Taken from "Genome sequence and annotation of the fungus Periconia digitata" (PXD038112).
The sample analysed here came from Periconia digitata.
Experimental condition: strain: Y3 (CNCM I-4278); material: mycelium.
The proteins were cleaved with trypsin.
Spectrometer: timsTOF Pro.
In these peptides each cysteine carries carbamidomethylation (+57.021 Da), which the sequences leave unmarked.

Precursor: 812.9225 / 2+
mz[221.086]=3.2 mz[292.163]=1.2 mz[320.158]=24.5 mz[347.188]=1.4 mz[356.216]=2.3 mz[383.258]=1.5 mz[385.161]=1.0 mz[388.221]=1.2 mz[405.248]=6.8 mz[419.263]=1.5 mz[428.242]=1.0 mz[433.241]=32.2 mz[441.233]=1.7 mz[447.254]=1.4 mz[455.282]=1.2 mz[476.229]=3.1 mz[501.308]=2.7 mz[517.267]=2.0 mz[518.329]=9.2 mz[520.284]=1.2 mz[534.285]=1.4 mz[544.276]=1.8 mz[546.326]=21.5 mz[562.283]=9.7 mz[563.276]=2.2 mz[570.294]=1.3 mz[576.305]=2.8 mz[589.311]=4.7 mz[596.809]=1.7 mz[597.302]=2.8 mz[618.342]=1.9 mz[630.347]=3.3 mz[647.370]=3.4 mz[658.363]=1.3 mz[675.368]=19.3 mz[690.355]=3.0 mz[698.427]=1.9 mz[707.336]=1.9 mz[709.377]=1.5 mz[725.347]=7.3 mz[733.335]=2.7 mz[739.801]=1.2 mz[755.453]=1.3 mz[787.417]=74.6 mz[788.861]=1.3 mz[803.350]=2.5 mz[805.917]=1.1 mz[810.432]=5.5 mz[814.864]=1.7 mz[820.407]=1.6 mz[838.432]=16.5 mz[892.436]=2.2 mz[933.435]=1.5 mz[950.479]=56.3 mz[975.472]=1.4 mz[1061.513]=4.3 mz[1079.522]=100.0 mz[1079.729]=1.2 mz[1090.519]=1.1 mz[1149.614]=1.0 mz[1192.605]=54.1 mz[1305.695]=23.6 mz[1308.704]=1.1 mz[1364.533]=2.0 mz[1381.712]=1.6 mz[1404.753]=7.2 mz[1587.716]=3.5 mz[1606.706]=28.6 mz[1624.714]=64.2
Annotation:
ion	m/z
a3	292.163
b3	320.158
y3	347.188
int. LIE	356.216
a4	405.248
b4	433.241
int. PTLE	441.233
int. VLIE	455.282
y4	476.229
a5	518.329
b5	546.326
y5	589.311
y10(2+)	596.809
a6	647.370
b6	675.368
y6	690.355
y7	787.417
a7	810.432
b7	838.432
y8	950.479
y9-18	1061.513
y9	1079.522
b10	1149.614
y10	1192.605
y11	1305.695
y12	1404.753
Top hit: GYVLIEYPTLEEAK (prob. 99%)
Monoisotopic mass: 1623.8396 Da | Precursor error: -5.6 ppm | Intensity explained: 73% | Species: Periconia digitata | Residues whose order the peaks leave open: G1-Y2, E12-K14